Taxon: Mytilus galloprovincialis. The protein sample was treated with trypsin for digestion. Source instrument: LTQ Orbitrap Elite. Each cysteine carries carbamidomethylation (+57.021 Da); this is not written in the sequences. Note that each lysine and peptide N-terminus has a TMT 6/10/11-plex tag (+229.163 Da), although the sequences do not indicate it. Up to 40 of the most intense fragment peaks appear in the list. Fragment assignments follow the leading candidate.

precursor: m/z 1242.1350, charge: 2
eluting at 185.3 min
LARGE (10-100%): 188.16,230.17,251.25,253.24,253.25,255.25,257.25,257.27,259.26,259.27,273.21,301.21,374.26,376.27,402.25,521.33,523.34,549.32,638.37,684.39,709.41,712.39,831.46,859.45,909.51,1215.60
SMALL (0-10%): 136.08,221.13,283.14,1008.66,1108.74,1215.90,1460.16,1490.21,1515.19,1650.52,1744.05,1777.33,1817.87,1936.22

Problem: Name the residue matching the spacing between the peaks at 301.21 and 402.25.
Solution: Taking the difference yields 101.04, in agreement with threonine (T), residue mass 101.05.

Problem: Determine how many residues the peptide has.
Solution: Residue count: 18.

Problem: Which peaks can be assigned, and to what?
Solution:
  136.08 imm. Y
  230.17 cleaved tag
  273.21 a1
  301.21 b1
  374.26 a2
  376.27 y1
  402.25 b2
  521.33 a3
  523.34 y2
  549.32 b3
  638.37 y3
  684.39 a4
  709.41 y4
  712.39 b4
  831.46 a5
  859.45 b5

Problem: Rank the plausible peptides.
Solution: ATFYFLGGETEESLADFK
Probability: 99%